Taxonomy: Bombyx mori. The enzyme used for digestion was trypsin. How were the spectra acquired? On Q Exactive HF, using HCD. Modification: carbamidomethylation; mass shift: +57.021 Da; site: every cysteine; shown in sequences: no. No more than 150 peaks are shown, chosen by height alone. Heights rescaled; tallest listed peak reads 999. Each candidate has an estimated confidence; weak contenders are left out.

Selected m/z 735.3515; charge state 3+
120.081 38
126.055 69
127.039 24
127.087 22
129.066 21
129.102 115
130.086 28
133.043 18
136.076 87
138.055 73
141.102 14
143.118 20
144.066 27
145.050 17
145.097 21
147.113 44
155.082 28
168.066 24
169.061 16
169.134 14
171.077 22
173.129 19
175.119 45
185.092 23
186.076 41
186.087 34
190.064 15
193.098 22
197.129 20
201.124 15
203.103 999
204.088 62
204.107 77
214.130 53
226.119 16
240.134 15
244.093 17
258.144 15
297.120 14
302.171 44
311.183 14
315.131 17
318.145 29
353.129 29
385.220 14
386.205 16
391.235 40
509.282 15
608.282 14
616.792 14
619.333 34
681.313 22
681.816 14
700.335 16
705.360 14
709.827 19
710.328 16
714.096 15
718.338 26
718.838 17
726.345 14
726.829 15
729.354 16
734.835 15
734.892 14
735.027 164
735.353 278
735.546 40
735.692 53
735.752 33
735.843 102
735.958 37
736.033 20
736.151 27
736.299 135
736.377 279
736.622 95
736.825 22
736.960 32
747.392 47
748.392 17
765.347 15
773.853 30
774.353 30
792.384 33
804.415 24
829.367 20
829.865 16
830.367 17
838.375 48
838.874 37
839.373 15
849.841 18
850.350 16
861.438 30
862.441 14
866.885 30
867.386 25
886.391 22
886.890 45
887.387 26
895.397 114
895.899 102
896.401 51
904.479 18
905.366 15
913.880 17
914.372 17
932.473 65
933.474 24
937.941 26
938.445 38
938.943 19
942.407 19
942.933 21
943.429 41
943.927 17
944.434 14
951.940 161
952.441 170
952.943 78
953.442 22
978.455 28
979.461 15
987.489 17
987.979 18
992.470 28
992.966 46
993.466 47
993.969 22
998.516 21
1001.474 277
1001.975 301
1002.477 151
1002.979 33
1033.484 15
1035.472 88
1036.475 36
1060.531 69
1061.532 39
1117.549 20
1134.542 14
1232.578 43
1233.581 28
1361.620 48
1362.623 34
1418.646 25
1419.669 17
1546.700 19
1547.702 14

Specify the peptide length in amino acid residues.
Number of residues: 23.

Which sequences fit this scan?
RGPPPNQGGAQGDEGQEGGIVPS - 99%

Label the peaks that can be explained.
127.09 -> internal GP-CO; 129.07 -> internal GA; 155.08 -> internal GP; 169.13 -> internal VP-CO; 185.09 -> y(2)-H2O; 186.09 -> internal QG; 197.13 -> internal VP; 203.10 -> y(2); 204.11 -> y(2) isotope; 214.13 -> b(2); 244.09 -> internal EGG; 297.12 -> internal EGQ-H2O; 302.17 -> y(3); 311.18 -> b(3); 315.13 -> internal EGQ; 608.28 -> b(13)-NH3++; 616.79 -> b(13)++; 619.33 -> b(6); 681.31 -> b(14)++; 681.82 -> b(14)++ isotope; 709.83 -> b(15)++; 710.33 -> b(15)++ isotope; 735.35 -> precursor+++; 735.69 -> precursor+++ isotope; 747.39 -> b(7); 748.39 -> b(7) isotope; 765.35 -> b(16)-NH3++; 773.85 -> b(16)++; 774.35 -> b(16)++ isotope; 804.42 -> b(8); 829.37 -> b(17)-H2O++; 829.87 -> b(17)-H2O++ isotope; 830.37 -> b(17)-H2O++ 2nd isotope; 838.38 -> b(17)++; 838.87 -> b(17)++ isotope; 839.37 -> b(17)++ 2nd isotope; 861.44 -> b(9); 862.44 -> b(9) isotope; 866.89 -> b(18)++; 867.39 -> b(18)++ isotope; 886.39 -> b(19)-H2O++; 886.89 -> b(19)-NH3++; 887.39 -> b(19)-NH3++ isotope; 895.40 -> b(19)++; 895.90 -> b(19)++ isotope; 896.40 -> b(19)++ 2nd isotope; 904.48 -> a(10); 932.47 -> b(10); 933.47 -> b(10) isotope; 942.93 -> b(20)-H2O++; 943.43 -> b(20)-NH3++; 943.93 -> b(20)-NH3++ isotope; 944.43 -> b(20)-NH3++ 2nd isotope; 951.94 -> b(20)++; 952.44 -> b(20)++ isotope; 952.94 -> b(20)++ 2nd isotope; 953.44 -> b(20)++ 3rd isotope; 992.47 -> b(21)-H2O++; 992.97 -> b(21)-NH3++; 993.47 -> b(21)-NH3++ isotope; 993.97 -> b(21)-NH3++ 2nd isotope; 1001.47 -> b(21)++; 1001.98 -> b(21)++ isotope; 1002.48 -> b(21)++ 2nd isotope; 1002.98 -> b(21)++ 3rd isotope; 1060.53 -> b(11); 1061.53 -> b(11) isotope; 1117.55 -> b(12); 1232.58 -> b(13); 1233.58 -> b(13) isotope; 1361.62 -> b(14); 1362.62 -> b(14) isotope; 1418.65 -> b(15); 1546.70 -> b(16); 1547.70 -> b(16) isotope

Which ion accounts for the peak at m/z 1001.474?
mz=1001.474; ion=b(21)++; description=the first 21 residues (RGPPPNQGGAQGDEGQEGGIV), charge 2+

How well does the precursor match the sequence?
The calculated m/z is 735.3491, so the error is +3.3 ppm.

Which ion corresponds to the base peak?
Ion: y(2). m/z: 203.103. Corresponds to the last 2 residues (PS), charge 1+.

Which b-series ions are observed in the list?
b2, b3, b6, b7, b8, b9, b10, b11, b12, b13, b14, b15, b16, b17, b18, b19, b20 and b21.